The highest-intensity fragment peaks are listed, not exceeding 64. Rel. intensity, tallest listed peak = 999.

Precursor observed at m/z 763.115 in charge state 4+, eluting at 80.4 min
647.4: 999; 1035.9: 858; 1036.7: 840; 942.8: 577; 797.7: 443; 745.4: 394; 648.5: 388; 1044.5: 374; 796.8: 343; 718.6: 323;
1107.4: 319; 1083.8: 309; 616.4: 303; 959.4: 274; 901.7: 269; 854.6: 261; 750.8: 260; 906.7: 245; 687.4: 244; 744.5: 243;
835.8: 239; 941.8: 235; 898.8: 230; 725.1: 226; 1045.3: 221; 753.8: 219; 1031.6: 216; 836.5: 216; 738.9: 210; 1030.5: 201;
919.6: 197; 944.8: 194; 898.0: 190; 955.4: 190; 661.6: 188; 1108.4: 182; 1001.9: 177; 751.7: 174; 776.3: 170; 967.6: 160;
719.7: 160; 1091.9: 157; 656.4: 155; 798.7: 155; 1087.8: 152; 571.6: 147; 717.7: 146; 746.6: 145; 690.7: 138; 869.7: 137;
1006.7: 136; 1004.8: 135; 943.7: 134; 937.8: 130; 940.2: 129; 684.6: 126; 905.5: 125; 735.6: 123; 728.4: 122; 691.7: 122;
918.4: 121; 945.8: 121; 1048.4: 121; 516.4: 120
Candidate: TPVFAPATVQEAVDMIMEAFDVADYYR
Confidence: highly likely, 90%
Calculated mass: 3048.4249 Da
Backbone bonds with an ion: 8 of 26
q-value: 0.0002
Observed mass: 3048.431 Da
Matched peaks: 616.4 y4; 687.4 y5 +A; 1048.4 y8 +FDV; 919.6 y15(2+); 955.4 y16(2+) +A; 1083.8 y18(2+) +QE; 516.4 b5; 684.6 b7 +PA; 1001.9 b19(2+); 647.4 b13-H2O(2+); 901.7 b17(2+) or y7

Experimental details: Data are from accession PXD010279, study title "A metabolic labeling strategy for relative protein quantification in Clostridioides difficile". Species: Clostridioides difficile 630. Sample details: strain: 630Δerm; material: cells; extract: cytosolic protein fraction; medium: brain heart infusion (BHI) complex medium; time: late exponential phase; internal standard: 15N-labelled cells grown on 15N-CDCM. Protein cleavage by trypsin. Peptides were fragmented with CID and the spectra were recorded on LTQ Orbitrap Velos. Fragments were measured at unit resolution, so match them within 0.5 m/z.